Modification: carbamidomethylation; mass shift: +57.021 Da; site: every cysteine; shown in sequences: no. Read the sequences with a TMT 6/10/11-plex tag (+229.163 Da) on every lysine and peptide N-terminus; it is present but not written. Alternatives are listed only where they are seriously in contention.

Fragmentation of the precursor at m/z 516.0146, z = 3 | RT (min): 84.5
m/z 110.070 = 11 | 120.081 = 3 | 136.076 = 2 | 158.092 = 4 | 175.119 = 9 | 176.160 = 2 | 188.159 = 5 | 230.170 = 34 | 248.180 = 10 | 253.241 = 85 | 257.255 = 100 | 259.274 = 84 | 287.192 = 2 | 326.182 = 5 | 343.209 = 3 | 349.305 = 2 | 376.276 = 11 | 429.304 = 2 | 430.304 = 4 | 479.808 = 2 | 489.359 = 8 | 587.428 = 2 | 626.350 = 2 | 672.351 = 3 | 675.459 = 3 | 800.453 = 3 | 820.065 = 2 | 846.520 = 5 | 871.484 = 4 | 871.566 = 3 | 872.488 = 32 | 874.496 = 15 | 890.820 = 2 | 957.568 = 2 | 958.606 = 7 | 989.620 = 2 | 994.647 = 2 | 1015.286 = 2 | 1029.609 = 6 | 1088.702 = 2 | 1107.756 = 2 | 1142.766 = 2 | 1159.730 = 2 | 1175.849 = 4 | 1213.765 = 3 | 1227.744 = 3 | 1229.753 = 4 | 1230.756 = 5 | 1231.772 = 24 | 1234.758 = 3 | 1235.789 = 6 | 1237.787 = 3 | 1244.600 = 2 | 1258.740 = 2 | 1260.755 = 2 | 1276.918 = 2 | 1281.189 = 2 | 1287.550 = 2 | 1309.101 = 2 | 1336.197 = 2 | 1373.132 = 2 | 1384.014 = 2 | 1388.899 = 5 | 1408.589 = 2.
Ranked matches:
1. KLGNSVLK [fairly confident]
Formula: C62[13C]12H131N14[15N]3O17 | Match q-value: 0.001 | Source protein: Spectrin beta (MGAL_10B018928, A0A8B6F9T9) | Taxon: Mytilus galloprovincialis
Identified fragments:
whole tag 230.17
y1 376.28
b5(2+) 479.81
y2 489.36
b1 587.43
y4 675.46
y6 846.52
b5 958.61

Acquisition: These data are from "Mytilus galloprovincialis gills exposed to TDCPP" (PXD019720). The sample under study is from Mytilus galloprovincialis. Sample conditions: run type: fraction series; material: gills; mixed conditions: control, solvent control (acetone) and TDCPP 10 µg/L at 7 and 28 days; extract: high pH reversed-phase peptide fraction; fraction: fraction 8. Proteolytic enzyme: trypsin. These spectra were measured on LTQ Orbitrap Elite.